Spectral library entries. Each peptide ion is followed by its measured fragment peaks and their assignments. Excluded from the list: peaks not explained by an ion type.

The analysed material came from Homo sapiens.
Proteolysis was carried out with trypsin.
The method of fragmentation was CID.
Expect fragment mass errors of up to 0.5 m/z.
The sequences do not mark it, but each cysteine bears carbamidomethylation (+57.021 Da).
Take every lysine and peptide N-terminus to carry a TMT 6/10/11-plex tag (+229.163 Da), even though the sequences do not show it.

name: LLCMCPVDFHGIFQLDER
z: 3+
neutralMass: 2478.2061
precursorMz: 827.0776
mz_array: [304.22, 343.29, 456.37, 558.10, 616.41, 617.54, 631.30, 660.38, 747.39, 748.42, 752.26, 780.78, 787.32, 807.39, 808.42, 837.37, 879.44, 907.46, 920.44, 921.54, 959.44, 977.51, 978.54, 1031.16, 1103.52, 1104.64, 1114.59, 1115.73, 1218.65, 1261.66, 1365.74, 1376.72, 1377.78]
intensity_array: [640, 65, 84, 305, 147, 57, 179, 117, 173, 73, 585, 824, 262, 487, 191, 286, 73, 556, 183, 91, 91, 1000, 666, 128, 132, 112, 229, 187, 524, 62, 231, 102, 83]
label: ["y2", "b1", "b2", "y9(2+)", "b3", "b3 M+1", "y10(2+)", "y5", "b4", "b4 M+1", "b10(2+)", "b11(2+)", "y13(2+)", "y6", "y6 M+1", "b12(2+)", "a5", "b5", "y7", "y7 M+1", "y8-H2O", "y8", "y8 M+1", "b15(2+)", "b7", "b7 M+1", "y9", "y9 M+1", "b8", "y10", "b9", "y11", "y11 M+1"]
Match confidence: 99%

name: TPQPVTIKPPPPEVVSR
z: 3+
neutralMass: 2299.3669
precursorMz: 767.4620
mz_array: [303.29, 331.27, 460.29, 489.51, 556.57, 662.51, 668.17, 711.17, 724.52, 735.61, 783.41, 853.53, 873.24, 921.10, 966.58, 970.73, 977.54, 978.53, 985.83, 1323.94]
intensity_array: [27, 130, 61, 50, 106, 1000, 176, 34, 84, 255, 38, 27, 166, 108, 44, 42, 615, 214, 526, 26]
label: ["a1", "b1", "y4", "y9(2+)", "b3", "b8(2+)", "y10(2+)", "b9(2+)", "y11(2+) or a5", "b5-NH3", "y7", "b6", "y14(2+)", "b13(2+)", "b7", "b14(2+)", "y9", "y9 M+1", "y16(2+)", "b8"]
Match confidence: 99%

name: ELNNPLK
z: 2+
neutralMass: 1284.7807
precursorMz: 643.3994
mz_array: [359.24, 472.31, 586.35, 634.47, 700.41, 797.34]
intensity_array: [968, 770, 620, 1000, 217, 362]
label: ["b1", "b2", "y3 or b3", "precursor-H2O(2+)", "y4 or b4", "b5"]
Match confidence: 90%